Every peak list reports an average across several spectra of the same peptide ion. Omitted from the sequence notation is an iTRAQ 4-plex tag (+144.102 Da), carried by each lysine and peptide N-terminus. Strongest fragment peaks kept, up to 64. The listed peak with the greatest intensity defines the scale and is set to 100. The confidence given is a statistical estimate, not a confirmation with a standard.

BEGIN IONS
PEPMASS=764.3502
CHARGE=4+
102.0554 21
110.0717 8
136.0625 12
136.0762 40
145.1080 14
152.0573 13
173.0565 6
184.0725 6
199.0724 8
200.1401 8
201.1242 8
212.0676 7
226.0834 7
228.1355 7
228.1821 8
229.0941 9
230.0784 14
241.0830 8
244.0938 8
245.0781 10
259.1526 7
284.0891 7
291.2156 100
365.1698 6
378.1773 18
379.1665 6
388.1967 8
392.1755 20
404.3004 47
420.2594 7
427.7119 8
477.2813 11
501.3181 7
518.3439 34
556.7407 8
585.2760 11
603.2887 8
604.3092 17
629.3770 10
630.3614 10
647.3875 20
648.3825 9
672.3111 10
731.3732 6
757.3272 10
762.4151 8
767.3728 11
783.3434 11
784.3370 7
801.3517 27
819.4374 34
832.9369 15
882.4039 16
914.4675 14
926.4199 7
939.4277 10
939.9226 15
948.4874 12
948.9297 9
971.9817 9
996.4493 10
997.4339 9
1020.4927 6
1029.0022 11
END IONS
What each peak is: 291.22 is y1 +K, 404.30 is y2 +L, 518.34 is y3 +N, 647.39 is y4 +E, 762.42 is y5 +D, 819.44 is y6 +G, 948.49 is y7 +E, 832.94 is y12++, 914.47 is y13++ +Y, 971.98 is y14++ +D, 1029.00 is y15++ +N, 259.15 is b1 +N, 388.20 is b2 +E, 603.29 is b4 +NT, 501.32 is y3-NH3, 629.38 is y4-H2O, 630.36 is y4-NH3, 1020.49 is y15-NH3++, 585.28 is b4-H2O, 672.31 is b5-H3PO4, 801.35 is b6-H3PO4, 173.06 is int. GD, 200.14 is int. NL-CO, 226.08 is int. EN-H2O, 228.14 is int. NL, 230.08 is int. ND, 244.09 is int. EN, 245.08 is int. ED, 604.31 is int. SKED, 102.06 is immonium E, 136.08 is immonium Y, 145.11 is tag ion, 648.38 is y4 isotope
Candidates, best first:
* NENTS[Phospho]EVNDYSKEDIEGDENLK - fairly high, 90%
* NENT[Phospho]SEVNDYSKEDIEGDENLK - very low, 10%
PTMs: phosphorylation on S5
Elemental formula: C115[13C]9H197N31[15N]3O53P
Bonds covered: 14 of 21
Order not fixed by the main ion series: N3-T4, S5-V7, S11-I15

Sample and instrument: This sample is of Plasmodium falciparum origin. The method of fragmentation was HCD.